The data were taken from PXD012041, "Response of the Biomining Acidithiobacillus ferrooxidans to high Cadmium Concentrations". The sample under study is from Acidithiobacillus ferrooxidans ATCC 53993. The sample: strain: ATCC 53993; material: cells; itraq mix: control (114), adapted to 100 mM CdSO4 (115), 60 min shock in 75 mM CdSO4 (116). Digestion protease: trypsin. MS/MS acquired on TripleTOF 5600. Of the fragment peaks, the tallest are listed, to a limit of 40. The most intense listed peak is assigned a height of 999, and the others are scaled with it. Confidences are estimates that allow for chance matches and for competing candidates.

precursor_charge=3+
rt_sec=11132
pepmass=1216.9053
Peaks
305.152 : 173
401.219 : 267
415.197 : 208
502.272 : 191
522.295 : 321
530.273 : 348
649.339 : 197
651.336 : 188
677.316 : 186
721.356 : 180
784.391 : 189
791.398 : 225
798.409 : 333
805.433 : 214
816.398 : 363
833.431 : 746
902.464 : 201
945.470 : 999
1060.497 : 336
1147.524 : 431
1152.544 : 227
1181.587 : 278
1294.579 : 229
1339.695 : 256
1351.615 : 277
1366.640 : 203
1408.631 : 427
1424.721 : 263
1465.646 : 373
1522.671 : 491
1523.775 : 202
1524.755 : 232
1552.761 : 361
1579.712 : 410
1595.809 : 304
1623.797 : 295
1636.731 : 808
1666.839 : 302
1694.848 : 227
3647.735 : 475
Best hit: (itraq4)-AGQEFRPPPGWGQAAGGGFGGGGGGFSDFFESIFR
ID confidence: 0.99
Competing matches: n/a
PTMs: an iTRAQ 4-plex tag on the N-terminus; Elemental formula: C165[13C]3H230N45[15N]O47; Calculated monoisotopic mass: 3647.7092 Da; Matched intensity: 82%; Protein match: J domain-containing protein (DN052_11735, A0A2W1KFB7); Organism: Acidithiobacillus ferrooxidans; Measured neutral mass: 3647.694 Da; Order taken from the database: A1-Q3, P7-G10, W11-G12, G16-F19, S32-R35
Peak labels:
ion	m/z
y_2-17	305.152
b_3	401.219
a_4	502.272
y_4	522.295
b_4	530.273
a_5	649.339
y_5	651.336
b_5	677.316
y_6	798.409
a_6	805.433
b_6-17	816.398
b_6	833.431
y_7	945.470
y_8	1060.497
y_9	1147.524
b_10	1181.587
y_10	1294.579
y_11	1351.615
y_12	1408.631
b_12	1424.721
y_13	1465.646
y_14	1522.671
a_13	1524.755
b_13	1552.761
y_15	1579.712
a_14	1595.809
b_14	1623.797
y_16	1636.731
a_15	1666.839
b_15	1694.848